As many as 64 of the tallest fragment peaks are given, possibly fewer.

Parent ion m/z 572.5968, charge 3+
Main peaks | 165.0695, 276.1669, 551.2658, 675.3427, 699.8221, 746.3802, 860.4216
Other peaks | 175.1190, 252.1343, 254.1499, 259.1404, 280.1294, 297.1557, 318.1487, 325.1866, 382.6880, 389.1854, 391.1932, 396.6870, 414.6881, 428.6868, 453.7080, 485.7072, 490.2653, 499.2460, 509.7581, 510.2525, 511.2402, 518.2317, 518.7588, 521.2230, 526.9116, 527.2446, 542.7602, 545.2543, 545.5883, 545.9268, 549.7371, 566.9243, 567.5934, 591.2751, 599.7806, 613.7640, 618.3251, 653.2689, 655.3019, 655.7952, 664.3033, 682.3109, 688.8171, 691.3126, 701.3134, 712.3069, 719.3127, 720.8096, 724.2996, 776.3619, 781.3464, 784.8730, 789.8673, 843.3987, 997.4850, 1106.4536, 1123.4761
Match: (+42.01)-M(+15.99)KAENSHNAGQVDTR (prob. 99%)
Chemical formula: C67H110N24O27S | Precursor error: -0.4 ppm | Bond coverage: 13 of 14 | Taxon: Homo sapiens | Observed mass: 1714.769 Da | Order not fixed by the main ion series: M1-K2
What each peak is:
* 175.12 = y1
* 254.15 = b2-CH4SO
* 259.14 = y2-NH3
* 276.17 = y2
* 318.15 = b2
* 325.19 = b3-CH4SO
* 389.19 = b3
* 391.19 = y3
* 428.69 = b7++
* 485.71 = b8++
* 490.27 = y4
* 499.25 = y9++
* 518.23 = b4
* 521.22 = b9++
* 542.76 = y10++
* 549.74 = b10++
* 551.27 = parent-CH4SO+++
* 566.92 = parent-NH3+++
* 591.28 = y11-NH3++
* 599.78 = y11++
* 613.76 = b11++
* 618.33 = y5
* 655.30 = y12-H2O++
* 655.80 = y12-NH3++
* 664.30 = y12++
* 675.34 = y6
* 691.31 = y13-NH3++
* 699.82 = y13++
* 712.31 = b13-NH3++
* 719.31 = b6
* 720.81 = b13++
* 746.38 = y7
* 843.40 = y8-NH3
* 860.42 = y8
* 997.49 = y9

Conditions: The analysed material came from Homo sapiens. Recorded for this sample: run type: fraction series; strain: Jurkat; material: cell lysate; extract: ubiquitinated peptides (COFRADIC enrichment); method: Q Exactive. The protease used was trypsin. These are HCD spectra.